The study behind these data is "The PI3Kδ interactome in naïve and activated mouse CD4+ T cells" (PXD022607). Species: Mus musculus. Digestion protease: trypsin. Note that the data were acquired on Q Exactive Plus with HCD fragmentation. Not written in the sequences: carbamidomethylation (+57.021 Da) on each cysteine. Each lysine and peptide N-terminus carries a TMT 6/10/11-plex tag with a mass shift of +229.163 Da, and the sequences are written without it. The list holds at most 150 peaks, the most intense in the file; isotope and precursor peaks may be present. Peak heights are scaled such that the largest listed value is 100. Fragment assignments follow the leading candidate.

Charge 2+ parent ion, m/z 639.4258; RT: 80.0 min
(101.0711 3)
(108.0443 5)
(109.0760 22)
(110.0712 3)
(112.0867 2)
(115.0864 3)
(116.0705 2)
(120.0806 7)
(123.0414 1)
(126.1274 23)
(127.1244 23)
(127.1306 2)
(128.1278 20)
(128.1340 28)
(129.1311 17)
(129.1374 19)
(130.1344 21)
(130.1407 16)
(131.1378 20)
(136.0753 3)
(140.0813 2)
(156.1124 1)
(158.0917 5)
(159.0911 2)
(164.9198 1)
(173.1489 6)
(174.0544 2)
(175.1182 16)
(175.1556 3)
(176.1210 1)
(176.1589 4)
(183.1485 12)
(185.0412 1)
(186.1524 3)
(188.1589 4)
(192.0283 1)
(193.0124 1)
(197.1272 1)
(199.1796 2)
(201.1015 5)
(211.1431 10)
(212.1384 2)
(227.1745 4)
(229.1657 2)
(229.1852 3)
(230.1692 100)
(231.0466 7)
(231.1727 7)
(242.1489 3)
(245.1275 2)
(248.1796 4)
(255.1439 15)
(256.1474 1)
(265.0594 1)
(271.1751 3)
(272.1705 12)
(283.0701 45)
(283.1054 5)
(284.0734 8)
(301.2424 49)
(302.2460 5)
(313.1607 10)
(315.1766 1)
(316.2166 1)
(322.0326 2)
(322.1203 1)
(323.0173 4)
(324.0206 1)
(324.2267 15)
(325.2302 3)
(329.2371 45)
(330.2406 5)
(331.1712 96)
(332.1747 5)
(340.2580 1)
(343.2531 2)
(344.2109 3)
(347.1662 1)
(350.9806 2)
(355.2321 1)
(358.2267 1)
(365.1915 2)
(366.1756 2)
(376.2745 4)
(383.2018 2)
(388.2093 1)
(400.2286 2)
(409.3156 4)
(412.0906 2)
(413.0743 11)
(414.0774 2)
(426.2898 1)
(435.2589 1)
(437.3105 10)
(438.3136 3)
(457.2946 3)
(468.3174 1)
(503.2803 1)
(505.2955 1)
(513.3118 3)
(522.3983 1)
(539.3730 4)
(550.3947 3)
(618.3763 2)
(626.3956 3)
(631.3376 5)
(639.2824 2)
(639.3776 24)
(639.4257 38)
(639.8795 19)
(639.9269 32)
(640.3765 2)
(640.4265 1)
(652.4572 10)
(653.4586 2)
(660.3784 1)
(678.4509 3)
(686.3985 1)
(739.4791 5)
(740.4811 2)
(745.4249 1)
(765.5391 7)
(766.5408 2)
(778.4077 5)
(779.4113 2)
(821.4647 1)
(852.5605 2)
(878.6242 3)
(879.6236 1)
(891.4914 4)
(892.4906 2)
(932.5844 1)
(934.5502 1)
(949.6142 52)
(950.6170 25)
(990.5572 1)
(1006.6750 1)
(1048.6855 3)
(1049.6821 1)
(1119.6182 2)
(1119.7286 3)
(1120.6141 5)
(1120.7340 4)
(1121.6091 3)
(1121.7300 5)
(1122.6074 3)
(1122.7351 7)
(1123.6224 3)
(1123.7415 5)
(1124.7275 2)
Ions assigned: y1 +R (175.1182), y2 +P (272.1705), y3 +Q (400.2286), y4 +L (513.3118), y5 +L (626.3956), y6 +L (739.4791), y7 +I (852.5605), y8 +P (949.6142), b1 +V (329.2371), b2 +P (426.2898), b3 +I (539.3730), b4 +L (652.4572), b5 +L (765.5391), b6 +L (878.6242), b7 +Q (1006.6750), y1-17 (158.0917), y2-17 (255.1439), y3-17 (383.2018), y8-17 (932.5844), a1 (301.2424), parent(2+) (639.4257), int PIL (324.2267), int ILL (340.2580), int LLQ (355.2321), int PILL (437.3105), int LLLQ (468.3174), int PILLL (550.3947), int PILLLQ (678.4509), imm. Q (101.0711), imm. R-17 (112.0867), intact tag (230.1692), reporter ion (126.1274), reporter ion (127.1244), reporter ion (127.1306), reporter ion (128.1278), reporter ion (128.1340), reporter ion (129.1311), reporter ion (129.1374), reporter ion (130.1344), reporter ion (130.1407), reporter ion (131.1378), y1 13C (176.1210), intact tag 13C (231.1727), y2-17 13C (256.1474), a1 13C (302.2460), int PIL 13C (325.2302), b1 13C (330.2406), int PILL 13C (438.3136), parent(2+) 13C (639.9269), parent(2+) 13C2 (640.4265), b4 13C (653.4586), y6 13C (740.4811), b5 13C (766.5408), b6 13C (879.6236), y8 13C (950.6170)
Possible sequences:
1) VPILLLQPR [almost certain, 99%]
Modifications: only the fixed ones
Bonds covered: 8 of 8
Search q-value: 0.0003
From protein: Methylcrotonoyl-CoA carboxylase subunit alpha, mitochondrial (Mccc1, Q99MR8)
Neutral mass: 1276.837 Da